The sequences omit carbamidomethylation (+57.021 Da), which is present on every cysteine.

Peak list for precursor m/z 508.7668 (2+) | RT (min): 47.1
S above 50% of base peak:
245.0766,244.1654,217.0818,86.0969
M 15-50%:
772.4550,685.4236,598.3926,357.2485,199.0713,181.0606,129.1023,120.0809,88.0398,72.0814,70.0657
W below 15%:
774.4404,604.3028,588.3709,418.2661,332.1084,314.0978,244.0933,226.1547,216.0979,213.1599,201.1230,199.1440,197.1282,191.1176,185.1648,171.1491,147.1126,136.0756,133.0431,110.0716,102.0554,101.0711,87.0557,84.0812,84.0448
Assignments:
147.1126 y1+ +K
244.1654 y2+ +P
357.2485 y3+ +L
598.3926 y6+ +GAI
685.4236 y7+ +S
772.4550 y8+ +S
245.0766 b2+ +DE
332.1084 b3+ +S
129.1023 y1-H2O+
226.1547 y2-H2O+
314.0978 b3-H2O+
88.0398 a1+
217.0818 a2+
216.0979 internal SGA
70.0657 imm(P)
84.0448 imm(E-H2O)
84.0812 imm(K-NH3)
86.0969 imm(L/I)
102.0554 imm(E)
Call: DESSGAILPK (near certain)
PTMs: none
Formula: C43H73N11O17
Calculated mass: 1015.5186 Da
Intensity explained: 72%
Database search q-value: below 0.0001
Precursor neutral mass: 1015.519 Da

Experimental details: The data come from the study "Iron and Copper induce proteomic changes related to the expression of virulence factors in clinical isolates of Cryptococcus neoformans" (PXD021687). Sample origin: Cryptococcus neoformans VNI. The sample: strain: clinical isolate 2807 (VNI); material: cytoplasmic protein extract of yeast cells; medium: minimal medium. Proteins were cut into peptides with trypsin. The spectra were recorded on Q Exactive HF.